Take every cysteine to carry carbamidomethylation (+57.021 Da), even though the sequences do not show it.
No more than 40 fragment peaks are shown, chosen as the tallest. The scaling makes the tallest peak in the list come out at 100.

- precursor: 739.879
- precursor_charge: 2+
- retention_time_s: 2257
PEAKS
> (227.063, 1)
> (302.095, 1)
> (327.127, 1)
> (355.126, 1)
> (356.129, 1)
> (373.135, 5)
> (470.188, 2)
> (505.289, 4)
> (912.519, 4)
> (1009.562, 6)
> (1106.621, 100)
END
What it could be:
1. EDGAPPPVDLALER 0.90
Calculated monoisotopic mass: 1477.7413 Da
Share of listed intensity explained: 98%
Backbone bonds with an ion: 4 of 13
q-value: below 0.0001
From protein: Phosphoribosylformylglycinamidine synthase subunit PurL (purL, Q9A5F0)
Protein positions: 601-614
Neutral mass: 1477.743 Da
What each peak is: y(10)+ at 1106.621, y(9)+ at 1009.562, b(4)+ at 373.135, y(8)+ at 912.519, y(9)++ at 505.289, b(5)+ at 470.188, b(2)-H2O+ at 227.063, b(3)+ at 302.095, b(4)-H2O+ at 355.126

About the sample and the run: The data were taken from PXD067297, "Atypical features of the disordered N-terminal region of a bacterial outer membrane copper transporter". The analysed material came from Caulobacter vibrioides NA1000. Digestion of the proteins employed trypsin. Instrument of acquisition: timsTOF Pro.